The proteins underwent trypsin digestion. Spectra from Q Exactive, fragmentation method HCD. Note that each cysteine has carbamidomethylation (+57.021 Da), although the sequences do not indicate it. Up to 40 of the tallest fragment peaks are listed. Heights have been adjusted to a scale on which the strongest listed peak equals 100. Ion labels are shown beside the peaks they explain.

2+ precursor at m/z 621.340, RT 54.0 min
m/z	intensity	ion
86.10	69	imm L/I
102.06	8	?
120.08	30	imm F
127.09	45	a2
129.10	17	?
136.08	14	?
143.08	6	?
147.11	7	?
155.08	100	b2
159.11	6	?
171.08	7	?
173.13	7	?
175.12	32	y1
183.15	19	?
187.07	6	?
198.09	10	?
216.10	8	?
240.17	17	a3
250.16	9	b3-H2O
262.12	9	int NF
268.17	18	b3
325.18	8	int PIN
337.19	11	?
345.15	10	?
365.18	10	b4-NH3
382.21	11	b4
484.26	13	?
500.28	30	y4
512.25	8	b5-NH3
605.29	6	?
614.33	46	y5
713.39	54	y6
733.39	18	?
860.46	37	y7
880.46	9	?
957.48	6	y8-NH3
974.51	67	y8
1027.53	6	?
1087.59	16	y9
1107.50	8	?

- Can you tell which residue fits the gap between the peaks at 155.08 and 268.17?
  The residue matching the gap of 113.09 is leucine or isoleucine (L/I), residue mass 113.08.

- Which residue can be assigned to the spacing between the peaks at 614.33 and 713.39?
  A residue mass of 99.07, that of valine (V), matches the observed gap of 99.06.

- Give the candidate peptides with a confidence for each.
  #1 GPINFVNPLDR, strong, 90%

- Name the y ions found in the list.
  y1, y4, y5, y6, y7, y8 and y9.

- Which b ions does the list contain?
  b2, b3 and b4.

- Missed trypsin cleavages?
  No missed cleavages.